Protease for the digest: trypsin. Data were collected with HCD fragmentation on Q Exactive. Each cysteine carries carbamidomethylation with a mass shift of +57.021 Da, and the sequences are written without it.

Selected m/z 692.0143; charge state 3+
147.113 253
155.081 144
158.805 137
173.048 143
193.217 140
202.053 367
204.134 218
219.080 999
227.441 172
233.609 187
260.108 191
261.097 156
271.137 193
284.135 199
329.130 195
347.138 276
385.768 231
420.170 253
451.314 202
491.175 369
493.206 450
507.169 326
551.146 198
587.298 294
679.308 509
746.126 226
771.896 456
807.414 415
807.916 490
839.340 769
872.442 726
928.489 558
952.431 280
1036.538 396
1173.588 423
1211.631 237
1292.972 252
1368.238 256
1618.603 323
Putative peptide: SMIEAGAAAVHFEDQLASVK 90%
Molecular formula: C90H144N24O30S; Bond coverage: 6 of 19; Observed mass: 2073.021 Da
Assigned peaks: y1 at 147.113; y9 at 1036.538; y10 at 1173.588; y10 2+ at 587.298; y15 2+ at 771.896; y16 2+ at 807.414; y18 2+ at 928.489; b2 at 219.080; y8-NH3 at 872.442; y16 2+ M+1 at 807.916